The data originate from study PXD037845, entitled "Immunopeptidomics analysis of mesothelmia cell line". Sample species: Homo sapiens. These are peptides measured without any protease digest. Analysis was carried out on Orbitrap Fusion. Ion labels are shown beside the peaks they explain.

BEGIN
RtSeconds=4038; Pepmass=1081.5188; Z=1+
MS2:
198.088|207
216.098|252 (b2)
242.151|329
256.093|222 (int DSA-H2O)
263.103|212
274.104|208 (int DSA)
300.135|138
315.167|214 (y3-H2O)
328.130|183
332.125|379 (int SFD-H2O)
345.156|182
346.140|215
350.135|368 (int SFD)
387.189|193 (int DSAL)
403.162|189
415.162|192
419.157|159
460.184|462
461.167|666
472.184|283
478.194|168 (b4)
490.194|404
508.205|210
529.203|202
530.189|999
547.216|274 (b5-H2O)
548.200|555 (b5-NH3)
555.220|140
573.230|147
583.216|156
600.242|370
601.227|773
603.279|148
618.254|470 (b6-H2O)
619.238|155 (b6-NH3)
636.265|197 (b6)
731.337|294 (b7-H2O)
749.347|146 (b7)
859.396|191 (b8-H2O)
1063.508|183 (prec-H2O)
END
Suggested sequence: QSFDSALQSV
Confidence: probable, 90%
Alternatives: n/a
Mods: none
Chemical formula: C46H72N12O18
Calculated mass: 1080.5088 Da
Matched intensity: 39%
Protein: E3 SUMO-protein ligase RanBP2 (RANBP2, P49792)
Position in protein: 260-269
Measured neutral mass: 1080.512 Da